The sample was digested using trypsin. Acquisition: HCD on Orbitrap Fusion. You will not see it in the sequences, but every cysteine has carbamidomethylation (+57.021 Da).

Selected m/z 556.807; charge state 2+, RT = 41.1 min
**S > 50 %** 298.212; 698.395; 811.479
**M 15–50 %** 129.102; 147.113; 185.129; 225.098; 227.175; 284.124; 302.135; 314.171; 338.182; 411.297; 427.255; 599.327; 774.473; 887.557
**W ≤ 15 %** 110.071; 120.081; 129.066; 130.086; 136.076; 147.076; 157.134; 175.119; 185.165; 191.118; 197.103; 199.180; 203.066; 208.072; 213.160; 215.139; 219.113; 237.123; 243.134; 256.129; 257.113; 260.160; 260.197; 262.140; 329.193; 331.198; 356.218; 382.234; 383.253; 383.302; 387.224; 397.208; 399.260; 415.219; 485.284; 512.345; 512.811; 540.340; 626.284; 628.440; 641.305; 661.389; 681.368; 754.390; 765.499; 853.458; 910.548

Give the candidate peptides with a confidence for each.
N[+0.9840]SVIVNGVGPR
ID confidence: confident, 98%

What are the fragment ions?
175.12 -> y1, 203.07 -> b2, 284.12 -> b3-H2O, 302.14 -> b3, 329.19 -> y3, 387.22 -> a4, 397.21 -> b4-H2O, 399.26 -> int. SVIV, 415.22 -> b4, 485.28 -> y5, 599.33 -> y6, 681.37 -> y7-NH3, 698.40 -> y7, 811.48 -> y8, 910.55 -> y9